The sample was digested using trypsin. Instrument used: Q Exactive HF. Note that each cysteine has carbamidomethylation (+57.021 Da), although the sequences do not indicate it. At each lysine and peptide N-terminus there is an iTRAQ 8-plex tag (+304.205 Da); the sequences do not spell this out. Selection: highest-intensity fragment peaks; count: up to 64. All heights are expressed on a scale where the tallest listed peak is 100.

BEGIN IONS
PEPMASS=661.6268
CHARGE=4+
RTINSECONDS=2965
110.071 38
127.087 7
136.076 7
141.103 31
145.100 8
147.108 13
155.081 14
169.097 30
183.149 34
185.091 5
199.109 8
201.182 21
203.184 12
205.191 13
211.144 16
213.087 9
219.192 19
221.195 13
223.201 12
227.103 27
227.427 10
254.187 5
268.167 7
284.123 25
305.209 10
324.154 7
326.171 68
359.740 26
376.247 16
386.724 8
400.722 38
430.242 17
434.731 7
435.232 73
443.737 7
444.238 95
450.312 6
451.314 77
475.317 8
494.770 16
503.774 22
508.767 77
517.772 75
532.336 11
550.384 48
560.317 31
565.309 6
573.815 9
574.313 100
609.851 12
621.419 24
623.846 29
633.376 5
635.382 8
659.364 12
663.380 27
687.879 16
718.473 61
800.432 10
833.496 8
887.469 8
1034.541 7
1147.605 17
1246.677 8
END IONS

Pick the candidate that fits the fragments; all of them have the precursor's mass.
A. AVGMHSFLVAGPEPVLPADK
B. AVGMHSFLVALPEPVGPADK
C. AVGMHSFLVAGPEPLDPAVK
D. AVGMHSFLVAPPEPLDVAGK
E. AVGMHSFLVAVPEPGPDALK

AVGMHSFLVAGPEPLDPAVK, labeled C. Matched b and y ions by option: 18 for A, 16 for B, 22 for C, 16 for D and 16 for E.

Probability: 99%
Assignments:
451.31 y1
550.38 y2
621.42 y3
718.47 y4
359.74 y4²⁺
833.50 y5
376.25 b1
475.32 b2
532.34 b3
663.38 b4
800.43 b5
400.72 b5²⁺
887.47 b6
444.24 b6²⁺
1034.54 b7
517.77 b7²⁺
1147.61 b8
574.31 b8²⁺
1246.68 b9
623.85 b9²⁺
659.36 b10²⁺
687.88 b11²⁺
435.23 b6-H2O²⁺
508.77 b7-H2O²⁺
565.31 b8-H2O²⁺
635.38 a4
127.09 int. GP-CO
141.10 int. PA-CO
155.08 int. GP
169.10 int. PA
183.15 int. PL-CO
185.09 int. DP-CO
199.11 int. PE-CO
211.14 int. PL
213.09 int. DP
227.10 int. PE
268.17 int. PAV
284.12 int. GPE
324.15 int. PEP
326.17 int. PLD
110.07 immonium H
305.21 whole tag